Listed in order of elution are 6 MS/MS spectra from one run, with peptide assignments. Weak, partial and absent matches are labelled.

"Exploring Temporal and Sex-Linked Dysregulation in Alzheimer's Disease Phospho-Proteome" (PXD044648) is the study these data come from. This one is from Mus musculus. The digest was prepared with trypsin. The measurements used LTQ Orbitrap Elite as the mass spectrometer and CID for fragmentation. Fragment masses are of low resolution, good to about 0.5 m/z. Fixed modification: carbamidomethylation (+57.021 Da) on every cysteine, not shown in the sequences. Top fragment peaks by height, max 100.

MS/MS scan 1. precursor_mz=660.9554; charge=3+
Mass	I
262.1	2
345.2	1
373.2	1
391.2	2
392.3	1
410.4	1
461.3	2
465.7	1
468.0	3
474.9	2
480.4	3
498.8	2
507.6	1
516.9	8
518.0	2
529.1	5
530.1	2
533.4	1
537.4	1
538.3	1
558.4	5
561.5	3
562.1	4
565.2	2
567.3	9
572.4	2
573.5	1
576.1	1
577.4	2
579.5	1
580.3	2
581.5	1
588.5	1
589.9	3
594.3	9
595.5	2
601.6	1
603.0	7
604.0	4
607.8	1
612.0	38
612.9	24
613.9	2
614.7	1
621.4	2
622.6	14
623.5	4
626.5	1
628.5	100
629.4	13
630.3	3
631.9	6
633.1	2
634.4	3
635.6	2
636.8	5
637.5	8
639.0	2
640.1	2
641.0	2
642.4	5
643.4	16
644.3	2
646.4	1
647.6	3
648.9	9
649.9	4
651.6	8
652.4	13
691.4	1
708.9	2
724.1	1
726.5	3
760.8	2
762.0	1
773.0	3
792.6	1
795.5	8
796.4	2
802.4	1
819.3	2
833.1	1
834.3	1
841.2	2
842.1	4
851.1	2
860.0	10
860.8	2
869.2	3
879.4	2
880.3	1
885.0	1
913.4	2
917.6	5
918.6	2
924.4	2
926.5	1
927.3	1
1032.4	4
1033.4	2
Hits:
* GRAEDEGSTEEGGKADEDK isolated at M+1 (prob. 0.99)
Peak labels:
612.0  b18³⁺
860.0  b17²⁺
795.5  b16²⁺
529.1  b5
917.6  b18²⁺
1032.4  b10
726.5  y14²⁺
1033.4  b10 13C
530.1  b5 13C
577.4  y5

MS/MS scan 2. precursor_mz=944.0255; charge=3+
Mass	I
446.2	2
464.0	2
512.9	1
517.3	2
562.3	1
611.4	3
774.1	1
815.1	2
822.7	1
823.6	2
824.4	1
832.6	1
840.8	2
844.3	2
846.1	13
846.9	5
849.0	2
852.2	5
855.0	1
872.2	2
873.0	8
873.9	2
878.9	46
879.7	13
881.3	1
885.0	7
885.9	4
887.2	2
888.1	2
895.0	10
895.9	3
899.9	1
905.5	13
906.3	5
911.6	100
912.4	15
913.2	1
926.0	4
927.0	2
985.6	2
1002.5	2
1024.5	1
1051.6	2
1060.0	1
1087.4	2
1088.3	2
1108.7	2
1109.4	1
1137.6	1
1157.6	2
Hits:
* AVEEQGDDQDS[+79.9663]EKS[+79.9663]KPAGS[+79.9663]DGERR (prob. 0.85)
Peak labels:
911.6  p-H3PO4³⁺
895.0  b15-H2O²⁺
611.4  y11-H3PO4²⁺
1087.4  b10
823.6  y14-H3PO4²⁺

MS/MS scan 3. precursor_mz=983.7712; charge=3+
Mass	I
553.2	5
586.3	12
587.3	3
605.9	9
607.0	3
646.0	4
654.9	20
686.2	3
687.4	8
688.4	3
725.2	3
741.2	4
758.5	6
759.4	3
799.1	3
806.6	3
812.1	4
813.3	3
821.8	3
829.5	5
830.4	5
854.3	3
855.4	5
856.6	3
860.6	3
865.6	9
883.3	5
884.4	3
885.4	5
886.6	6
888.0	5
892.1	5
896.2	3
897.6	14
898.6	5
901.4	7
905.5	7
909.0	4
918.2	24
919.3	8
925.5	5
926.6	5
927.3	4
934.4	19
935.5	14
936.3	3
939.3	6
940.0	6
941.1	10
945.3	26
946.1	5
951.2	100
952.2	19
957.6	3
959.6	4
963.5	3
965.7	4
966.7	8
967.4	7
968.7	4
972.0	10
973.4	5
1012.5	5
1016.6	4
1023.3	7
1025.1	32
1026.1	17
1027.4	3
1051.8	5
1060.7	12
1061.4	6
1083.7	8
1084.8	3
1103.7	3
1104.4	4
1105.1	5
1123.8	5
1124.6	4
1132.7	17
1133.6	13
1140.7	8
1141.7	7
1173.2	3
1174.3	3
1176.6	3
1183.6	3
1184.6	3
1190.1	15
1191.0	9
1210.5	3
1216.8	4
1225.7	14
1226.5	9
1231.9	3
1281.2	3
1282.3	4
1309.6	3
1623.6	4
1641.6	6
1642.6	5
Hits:
* EELQAN[+0.9840]GSAPAADKEEPAS[+79.9663]GSAATPAAAEK (prob. 0.90)
Peak labels:
951.2  p-H3PO4³⁺
1025.1  y21²⁺
654.9  y14²⁺
1132.7  y24²⁺
1190.1  y25²⁺
1225.7  y26²⁺
1060.7  y22²⁺
586.3  y6
941.1  y19²⁺ or y29³⁺
605.9  y14-H3PO4²⁺
687.4  y7
901.4  b9
940.0  b19-H3PO4²⁺
1641.6  b16
758.5  y8
830.4  b8
1642.6  b16 13C
829.5  y9
973.4  y11
587.3  y6 13C
759.4  y8 13C
688.4  y7 13C
686.2  b6

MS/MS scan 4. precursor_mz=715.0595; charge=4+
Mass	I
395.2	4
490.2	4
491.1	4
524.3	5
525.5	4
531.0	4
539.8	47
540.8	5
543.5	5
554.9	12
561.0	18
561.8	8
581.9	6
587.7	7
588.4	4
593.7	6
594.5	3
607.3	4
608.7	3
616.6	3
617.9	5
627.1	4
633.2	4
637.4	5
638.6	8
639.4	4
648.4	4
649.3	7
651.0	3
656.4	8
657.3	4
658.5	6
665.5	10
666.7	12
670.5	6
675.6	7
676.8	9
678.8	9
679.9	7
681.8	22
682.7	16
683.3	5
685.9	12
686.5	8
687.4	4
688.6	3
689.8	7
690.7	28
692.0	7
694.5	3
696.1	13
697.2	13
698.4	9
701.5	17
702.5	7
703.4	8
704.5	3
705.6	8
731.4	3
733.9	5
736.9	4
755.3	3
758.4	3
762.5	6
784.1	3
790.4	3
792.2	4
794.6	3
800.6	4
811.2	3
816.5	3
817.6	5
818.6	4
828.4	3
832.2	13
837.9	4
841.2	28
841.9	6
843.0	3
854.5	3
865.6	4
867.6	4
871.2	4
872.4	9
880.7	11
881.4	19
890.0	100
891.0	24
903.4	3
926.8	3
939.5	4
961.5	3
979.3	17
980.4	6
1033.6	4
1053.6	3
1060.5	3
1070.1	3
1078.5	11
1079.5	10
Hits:
* TEATQGLDYVPSAGTIS[+79.9663]PTSS[+79.9663]LEEDK isolated at M+1 (prob. 0.25)
* TEATQGLDYVPS[+79.9663]AGTISPTSS[+79.9663]LEEDK isolated at M+1 (prob. 0.20)
* TEATQGLDYVPSAGT[+79.9663]ISPTSS[+79.9663]LEEDK isolated at M+1 (prob. 0.15)
* TEATQGLDYVPSAGTIS[+79.9663]PTS[+79.9663]SLEEDK isolated at M+1 (prob. 0.10)
Positional isomers that this scan does not fully resolve.
Peak labels (first sequence):
890.0  y16²⁺
539.8  b10²⁺
841.2  y15²⁺ or y16-H3PO4²⁺
690.7  p-H3PO4⁴⁺
701.5  b7
979.3  b9
696.1  b14²⁺
1078.5  b10 or y19²⁺
980.4  b9 13C
633.2  y5

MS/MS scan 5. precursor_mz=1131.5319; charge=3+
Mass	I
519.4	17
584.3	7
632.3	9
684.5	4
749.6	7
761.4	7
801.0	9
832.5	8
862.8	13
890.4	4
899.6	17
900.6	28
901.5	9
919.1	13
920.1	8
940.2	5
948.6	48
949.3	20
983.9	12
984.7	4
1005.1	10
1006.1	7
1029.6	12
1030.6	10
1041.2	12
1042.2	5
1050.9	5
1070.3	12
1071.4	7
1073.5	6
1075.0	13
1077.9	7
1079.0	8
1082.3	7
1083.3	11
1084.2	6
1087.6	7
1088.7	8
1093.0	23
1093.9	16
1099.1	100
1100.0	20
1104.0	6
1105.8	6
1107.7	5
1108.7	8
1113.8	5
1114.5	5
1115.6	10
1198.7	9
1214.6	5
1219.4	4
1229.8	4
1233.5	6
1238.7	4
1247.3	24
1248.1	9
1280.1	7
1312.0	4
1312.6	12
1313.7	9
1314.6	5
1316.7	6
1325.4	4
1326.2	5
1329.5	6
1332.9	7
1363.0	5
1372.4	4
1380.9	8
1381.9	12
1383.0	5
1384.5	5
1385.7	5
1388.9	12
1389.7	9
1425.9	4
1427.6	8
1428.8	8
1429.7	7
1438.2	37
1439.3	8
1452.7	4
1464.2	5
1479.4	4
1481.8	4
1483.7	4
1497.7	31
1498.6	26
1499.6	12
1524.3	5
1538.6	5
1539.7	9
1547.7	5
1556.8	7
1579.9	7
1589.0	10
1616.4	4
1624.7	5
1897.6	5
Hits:
* TGAAGDSLARPEEELPEIEN[+0.9840]GQGS[+79.9663]AAEISTIAK (prob. 0.90)
Peak labels:
1099.1  p-H3PO4³⁺
948.6  y18²⁺
1497.7  b15
900.6  b10
1498.6  b15 13C
1247.3  y23²⁺
519.4  y5
899.6  y18-H3PO4²⁺
919.1  b18²⁺
862.8  b17²⁺
1041.2  b20²⁺
983.9  b19²⁺
1388.9  b28-H3PO4²⁺
1312.6  y13
1029.6  y11-H3PO4
1005.1  y19²⁺
1030.6  y11-H3PO4 13C
632.3  y6
901.5  b10 13C
1198.7  y22²⁺
1313.7  y13 13C
1108.7  b12-H2O
832.5  y8
1428.8  b28-H2O²⁺
1427.6  y14
1556.8  y15
761.4  y7
1384.5  b14
1214.6  y13-H3PO4
1385.7  b14 13C
1325.4  y24²⁺

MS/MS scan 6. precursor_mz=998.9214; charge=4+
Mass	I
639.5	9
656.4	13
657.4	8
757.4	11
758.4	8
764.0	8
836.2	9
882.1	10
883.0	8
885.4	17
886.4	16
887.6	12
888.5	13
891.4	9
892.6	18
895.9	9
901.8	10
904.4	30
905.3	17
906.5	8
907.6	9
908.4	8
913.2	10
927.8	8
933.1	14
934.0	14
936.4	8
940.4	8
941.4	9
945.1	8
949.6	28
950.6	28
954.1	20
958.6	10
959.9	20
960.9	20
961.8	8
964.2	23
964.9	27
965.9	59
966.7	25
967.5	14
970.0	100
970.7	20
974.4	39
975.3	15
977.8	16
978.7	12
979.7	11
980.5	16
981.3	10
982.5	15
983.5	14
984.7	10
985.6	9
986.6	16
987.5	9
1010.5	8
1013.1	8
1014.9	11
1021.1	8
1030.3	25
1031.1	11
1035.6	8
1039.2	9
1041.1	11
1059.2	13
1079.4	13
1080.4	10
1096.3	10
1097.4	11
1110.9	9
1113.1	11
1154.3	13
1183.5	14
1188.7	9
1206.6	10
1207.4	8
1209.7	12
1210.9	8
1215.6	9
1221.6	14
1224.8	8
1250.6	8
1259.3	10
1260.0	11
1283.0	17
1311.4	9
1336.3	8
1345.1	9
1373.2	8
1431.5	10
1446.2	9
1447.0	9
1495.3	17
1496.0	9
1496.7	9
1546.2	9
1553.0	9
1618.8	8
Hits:
* IDEPNT[+79.9663]PYHNMIGDDEDAYSDSEGNEVM[+15.9949]TPDILAK isolated at M+1 (prob. 0.20)
* IDEPNTPYHNMIGDDEDAYS[+79.9663]DSEGNEVM[+15.9949]TPDILAK isolated at M+1 (prob. 0.15)
* IDEPNTPYHNMIGDDEDAYSDS[+79.9663]EGNEVM[+15.9949]TPDILAK isolated at M+1 (prob. 0.15)
* IDEPN[+0.9840]TPYHNMIGDDEDAYS[+79.9663]DSEGNEVM[+15.9949]TPDILAK (prob. 0.10)
Peak labels (first sequence):
970.0  b17-H3PO4²⁺
974.4  p-H3PO4⁴⁺
904.4  y8
905.3  y8 13C
1495.3  b26²⁺
656.4  y6
757.4  y7
1215.6  y22²⁺
1345.1  b23²⁺
1446.2  b26-H3PO4²⁺